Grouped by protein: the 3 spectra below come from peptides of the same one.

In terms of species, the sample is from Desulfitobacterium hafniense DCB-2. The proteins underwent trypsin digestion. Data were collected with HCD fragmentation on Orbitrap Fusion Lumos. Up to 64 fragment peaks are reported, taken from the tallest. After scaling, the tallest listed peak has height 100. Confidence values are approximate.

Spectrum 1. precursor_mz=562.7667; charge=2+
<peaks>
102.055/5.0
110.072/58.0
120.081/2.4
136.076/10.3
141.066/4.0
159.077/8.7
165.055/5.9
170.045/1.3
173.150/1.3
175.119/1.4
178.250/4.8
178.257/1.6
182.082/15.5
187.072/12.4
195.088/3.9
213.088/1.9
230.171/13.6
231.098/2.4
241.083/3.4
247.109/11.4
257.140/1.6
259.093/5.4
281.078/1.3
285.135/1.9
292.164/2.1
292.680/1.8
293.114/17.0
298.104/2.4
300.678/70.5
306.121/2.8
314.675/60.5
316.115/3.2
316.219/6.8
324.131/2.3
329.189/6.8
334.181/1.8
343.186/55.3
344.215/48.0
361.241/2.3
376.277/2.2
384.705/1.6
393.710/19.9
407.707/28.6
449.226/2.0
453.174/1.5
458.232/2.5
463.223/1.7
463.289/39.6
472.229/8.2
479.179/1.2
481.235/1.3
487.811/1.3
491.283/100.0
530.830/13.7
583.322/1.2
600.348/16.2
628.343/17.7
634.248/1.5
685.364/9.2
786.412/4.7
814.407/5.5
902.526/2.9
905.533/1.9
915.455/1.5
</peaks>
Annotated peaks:
y1 +Y	182.08
y5	634.25
b1 +[TMT6plex]-N	344.22
b2 +F	491.28
b3 +H	628.34
b4 +G	685.36
b4²⁺	343.19
b5 +E	814.41
b5²⁺	407.71
b6²⁺ +E	472.23
y2-H2O	293.11
y4-H2O	479.18
b4-H2O²⁺	334.18
b6-H2O²⁺	463.22
a1	316.22
a2	463.29
a3	600.35
a5	786.41
int. GE-CO	159.08
int. GE	187.07
int. HG	195.09
int. EE-CO	231.10
int. EE-H2O	241.08
int. FH-CO	257.14
int. EE	259.09
int. FH	285.14
int. GEE-H2O	298.10
int. HGE-H2O	306.12
int. GEE	316.12
int. HGE	324.13
int. HGEE	453.17
imm(E)	102.06
imm(H)	110.07
imm(F)	120.08
imm(Y)	136.08
tag ion	230.17
Suggested sequence: [TMT6plex]-NFHGEEY 95%

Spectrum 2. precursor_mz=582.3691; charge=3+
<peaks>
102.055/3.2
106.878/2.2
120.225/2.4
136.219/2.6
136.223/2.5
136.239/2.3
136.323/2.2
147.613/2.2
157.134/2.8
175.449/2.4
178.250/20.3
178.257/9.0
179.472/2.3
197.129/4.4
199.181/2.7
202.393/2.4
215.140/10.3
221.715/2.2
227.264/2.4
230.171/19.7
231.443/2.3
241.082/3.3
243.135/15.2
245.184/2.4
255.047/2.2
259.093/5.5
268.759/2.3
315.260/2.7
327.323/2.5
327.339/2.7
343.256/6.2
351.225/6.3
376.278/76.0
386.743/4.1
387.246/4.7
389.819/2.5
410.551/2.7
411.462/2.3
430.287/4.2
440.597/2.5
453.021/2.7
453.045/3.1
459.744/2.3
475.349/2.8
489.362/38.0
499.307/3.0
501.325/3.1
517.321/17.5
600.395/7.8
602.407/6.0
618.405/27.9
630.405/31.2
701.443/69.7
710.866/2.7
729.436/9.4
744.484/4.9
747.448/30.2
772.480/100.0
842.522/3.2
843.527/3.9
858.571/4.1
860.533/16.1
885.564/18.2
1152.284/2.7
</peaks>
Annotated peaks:
y1 +K[TMT6plex]	376.28
y2 +I	489.36
y2²⁺	245.18
y3 +E	618.41
y4 +E	747.45
y5 +L	860.53
b1 +[TMT6plex]-L	343.26
b2 +S	430.29
b3 +S	517.32
b4 +I	630.41
b5 +A	701.44
b6 +A	772.48
b7 +I	885.56
y3-H2O	600.40
y4-H2O	729.44
y5-H2O	842.52
b3-H2O	499.31
a1	315.26
a4	602.41
a6	744.48
int. LE-CO	215.14
int. EE-H2O	241.08
int. LE	243.14
int. EE	259.09
imm(E)	102.06
tag ion	230.17
Suggested sequence: [TMT6plex]-LSSIAAILEEIK[TMT6plex] 99%

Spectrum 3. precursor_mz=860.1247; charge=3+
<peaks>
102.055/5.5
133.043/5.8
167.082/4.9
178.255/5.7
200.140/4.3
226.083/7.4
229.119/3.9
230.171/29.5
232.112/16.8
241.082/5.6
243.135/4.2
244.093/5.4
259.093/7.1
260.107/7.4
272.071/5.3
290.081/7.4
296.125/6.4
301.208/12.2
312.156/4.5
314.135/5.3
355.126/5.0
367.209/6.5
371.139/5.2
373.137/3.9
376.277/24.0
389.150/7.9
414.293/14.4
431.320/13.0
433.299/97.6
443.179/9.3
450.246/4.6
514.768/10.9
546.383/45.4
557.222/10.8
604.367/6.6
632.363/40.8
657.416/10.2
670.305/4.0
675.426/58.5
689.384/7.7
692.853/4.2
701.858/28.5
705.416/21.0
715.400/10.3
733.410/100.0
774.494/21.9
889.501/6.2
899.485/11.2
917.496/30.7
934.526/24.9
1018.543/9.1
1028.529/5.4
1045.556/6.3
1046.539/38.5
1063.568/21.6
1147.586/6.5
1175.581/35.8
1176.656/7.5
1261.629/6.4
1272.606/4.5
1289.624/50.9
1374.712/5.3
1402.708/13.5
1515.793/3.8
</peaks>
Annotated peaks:
y1 +K[TMT6plex]	376.28
y2 +G	433.30
y3 +L	546.38
y4 +E	675.43
y5 +V	774.49
y6 +C[Carbamidomethyl]	934.53
y7 +E	1063.57
y8 +L	1176.66
b1 +[TMT6plex]-A	301.21
b2 +L	414.29
b3 +W[Dioxidation]	632.36
b4 +T	733.41
b6 +PS	917.50
b7 +E	1046.54
b8 +E	1175.58
b9 +N	1289.62
b10 +L	1402.71
b11 +L	1515.79
y4-H2O	657.42
y7-H2O	1045.56
b4-H2O	715.40
b6-H2O	899.49
b7-H2O	1028.53
b9-NH3	1272.61
a3	604.37
a4	705.42
a6	889.50
a7	1018.54
a8	1147.59
a9	1261.63
a10	1374.71
int. EN-H2O	226.08
int. VE	229.12
int. C[Carbamidomethyl]V-CO	232.11
int. EE-H2O	241.08
int. LE	243.14
int. EN	244.09
int. EE	259.09
int. C[Carbamidomethyl]V	260.11
int. EC[Carbamidomethyl]-H2O	272.07
int. EC[Carbamidomethyl]	290.08
int. PSE-H2O	296.13
int. PSE	314.14
int. EEN-H2O	355.13
int. EC[Carbamidomethyl]V-H2O	371.14
int. EEN	373.14
int. EC[Carbamidomethyl]V	389.15
int. PSEE	443.18
int. PSEEN	557.22
int. PSEENL	670.31
imm(E)	102.06
imm(C(cam))	133.04
tag ion	230.17
Suggested sequence: [TMT6plex]-ALW[Dioxidation]TPSEENLLEC[Carbamidomethyl]VELGK[TMT6plex] 90%

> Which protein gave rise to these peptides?
Beta-lactamase domain protein (Dhaf_1187, B8G130).

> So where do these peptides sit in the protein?
NFHGEEY (21-27), LSSIAAILEEIK (318-329), ALWTPSEENLLECVELGK (372-389).

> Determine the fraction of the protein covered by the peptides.
Out of 396 residues, 37; that is 9%.